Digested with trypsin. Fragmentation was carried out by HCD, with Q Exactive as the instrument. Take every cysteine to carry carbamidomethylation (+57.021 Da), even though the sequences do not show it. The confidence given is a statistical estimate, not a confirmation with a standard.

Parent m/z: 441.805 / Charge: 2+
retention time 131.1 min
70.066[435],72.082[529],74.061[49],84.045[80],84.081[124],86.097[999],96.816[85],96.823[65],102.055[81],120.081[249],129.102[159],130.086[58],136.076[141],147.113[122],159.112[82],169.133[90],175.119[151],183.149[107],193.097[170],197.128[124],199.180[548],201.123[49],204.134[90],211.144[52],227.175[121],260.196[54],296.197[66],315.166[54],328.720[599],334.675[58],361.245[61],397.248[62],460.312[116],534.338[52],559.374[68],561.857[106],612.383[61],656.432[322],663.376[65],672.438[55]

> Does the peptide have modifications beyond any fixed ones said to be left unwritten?
Modifications to report: none.

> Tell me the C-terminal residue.
Residue: lysine (K).

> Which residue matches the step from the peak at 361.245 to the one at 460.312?
A difference of 99.067 is observed; it matches valine (V), residue mass 99.068.

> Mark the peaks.
m/z 86.097: immonium L/I
m/z 328.720: y6(2+)
m/z 199.180: a2
m/z 72.082: immonium V
m/z 70.066: immonium P
m/z 656.432: y6
m/z 129.102: y1-H2O
m/z 197.128: int PV
m/z 84.081: immonium K-NH3
m/z 147.113: y1
m/z 227.175: b2
m/z 460.312: y4
m/z 183.149: int IP-CO
m/z 169.133: int PV-CO
m/z 296.197: int PVV
m/z 361.245: y3
m/z 130.086: y1-NH3
m/z 260.196: y2
m/z 211.144: int IP
m/z 74.061: immonium T
m/z 201.123: int VT

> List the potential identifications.
1. LIPVVTLK: very high

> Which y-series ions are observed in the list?
y1, y2, y3, y4 and y6.

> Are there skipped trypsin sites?
No missed cleavages.